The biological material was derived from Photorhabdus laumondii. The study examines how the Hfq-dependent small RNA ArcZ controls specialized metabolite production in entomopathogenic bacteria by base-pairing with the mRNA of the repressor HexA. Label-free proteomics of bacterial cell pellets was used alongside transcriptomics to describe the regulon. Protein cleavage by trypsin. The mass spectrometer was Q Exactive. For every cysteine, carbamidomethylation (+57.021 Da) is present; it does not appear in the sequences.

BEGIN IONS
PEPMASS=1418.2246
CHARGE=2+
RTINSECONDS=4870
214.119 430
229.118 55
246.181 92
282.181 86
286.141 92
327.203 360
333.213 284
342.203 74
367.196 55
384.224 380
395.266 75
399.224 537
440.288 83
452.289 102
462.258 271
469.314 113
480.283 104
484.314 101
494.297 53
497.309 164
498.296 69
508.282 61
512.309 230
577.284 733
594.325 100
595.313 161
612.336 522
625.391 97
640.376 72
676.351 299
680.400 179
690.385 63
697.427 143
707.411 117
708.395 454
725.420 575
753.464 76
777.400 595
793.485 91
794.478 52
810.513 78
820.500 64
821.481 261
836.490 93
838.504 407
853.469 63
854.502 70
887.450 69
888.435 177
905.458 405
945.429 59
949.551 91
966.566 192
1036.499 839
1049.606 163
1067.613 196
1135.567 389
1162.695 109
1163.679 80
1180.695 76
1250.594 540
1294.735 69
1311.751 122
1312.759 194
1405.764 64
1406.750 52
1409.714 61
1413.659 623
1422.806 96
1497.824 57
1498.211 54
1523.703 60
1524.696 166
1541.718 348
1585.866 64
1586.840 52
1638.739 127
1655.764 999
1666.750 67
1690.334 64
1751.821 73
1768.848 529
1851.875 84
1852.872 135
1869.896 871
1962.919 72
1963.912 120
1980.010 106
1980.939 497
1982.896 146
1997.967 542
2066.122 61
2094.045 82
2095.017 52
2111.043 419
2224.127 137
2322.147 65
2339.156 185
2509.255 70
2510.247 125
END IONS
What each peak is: b2 = 214.119, internal LD = 229.118, y2 = 246.181, internal GLD = 286.141, b3 = 327.203, y3 = 333.213, internal LDL = 342.203, b4-NH3 = 367.196, b4 = 384.224, internal LGLD = 399.224, y4 = 462.258, a5 = 469.314, b5-NH3 = 480.283, b5 = 497.309, y5 = 577.284, b6-H2O = 594.325, b6-NH3 = 595.313, b6 = 612.336, y6 = 676.351, a7 = 697.427, b7-H2O = 707.411, b7-NH3 = 708.395, b7 = 725.420, y7 = 777.400, a8 = 810.513, b8-H2O = 820.500, b8-NH3 = 821.481, b8 = 838.504, y8-H2O = 887.450, y8-NH3 = 888.435, y8 = 905.458, b9 = 966.566, y9 = 1036.499, b10-H2O = 1049.606, b10 = 1067.613, y10 = 1135.567, b11-H2O = 1162.695, b11-NH3 = 1163.679, b11 = 1180.695, y11 = 1250.594, b12 = 1294.735, b13-NH3 = 1405.764, b13-NH3 isotope = 1406.750, precursor-NH3^2 = 1409.714, y12 = 1413.659, b13 = 1422.806, y13-H2O = 1523.703, y13-NH3 = 1524.696, y13 = 1541.718, b14 = 1585.866, y14-NH3 = 1638.739, y14 = 1655.764, y15-NH3 = 1751.821, y15 = 1768.848, y16-H2O = 1851.875, y16-NH3 = 1852.872, y16 = 1869.896, y17-NH3 = 1980.939, y17 = 1997.967, y18 = 2111.043, y19 = 2224.127, y20 = 2339.156, y22 = 2509.255, y22 isotope = 2510.247
Likeliest peptide: NVLGLDLLQTLNQYDVMQTVDESVK
Match confidence: 0.99
Monoisotopic mass: 2834.4372 Da | Matched intensity: 84% | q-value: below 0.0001 | From protein: Dihydroxy-acid dehydratase (ilvD, Q7MYJ5) | Residues: 351-375 | Measured neutral mass: 2834.435 Da